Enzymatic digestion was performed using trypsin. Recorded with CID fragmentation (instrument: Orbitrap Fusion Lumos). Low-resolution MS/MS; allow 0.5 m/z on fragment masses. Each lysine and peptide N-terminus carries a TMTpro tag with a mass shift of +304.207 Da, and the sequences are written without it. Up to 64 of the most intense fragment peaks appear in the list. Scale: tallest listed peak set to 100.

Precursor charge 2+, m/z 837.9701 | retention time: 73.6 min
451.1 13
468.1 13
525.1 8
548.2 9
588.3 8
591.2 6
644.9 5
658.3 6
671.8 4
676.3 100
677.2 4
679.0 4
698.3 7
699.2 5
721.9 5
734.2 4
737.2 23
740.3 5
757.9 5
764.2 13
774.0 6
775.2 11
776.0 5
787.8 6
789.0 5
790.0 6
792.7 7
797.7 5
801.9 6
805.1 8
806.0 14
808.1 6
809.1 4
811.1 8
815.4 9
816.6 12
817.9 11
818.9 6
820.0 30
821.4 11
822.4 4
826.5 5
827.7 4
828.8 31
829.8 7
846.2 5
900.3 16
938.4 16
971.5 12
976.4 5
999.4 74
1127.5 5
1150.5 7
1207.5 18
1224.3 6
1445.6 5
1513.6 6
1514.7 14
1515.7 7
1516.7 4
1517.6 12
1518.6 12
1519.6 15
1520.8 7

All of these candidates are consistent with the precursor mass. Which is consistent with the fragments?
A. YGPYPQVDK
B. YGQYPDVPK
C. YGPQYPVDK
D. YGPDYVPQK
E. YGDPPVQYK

Answer: D, YGPDYVPQK. Count the b and y ions that match: 6 for A, 9 for B, 6 for C, 12 for D and 8 for E.

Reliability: confident
Labelled peaks: 451.1 y(1)+, 676.3 y(3)+, 775.2 y(4)+, 938.4 y(5)+, 1150.5 y(7)+, 1207.5 y(8)+, 468.1 b(1)+, 525.1 b(2)+, 737.2 b(4)+, 900.3 b(5)+, 999.4 b(6)+, 1224.3 b(8)+, 658.3 y(3)-H2O+, 971.5 a(6)+, 828.8 parent-H2O++, 677.2 y(3)+ iso1, 776.0 y(4)+ iso1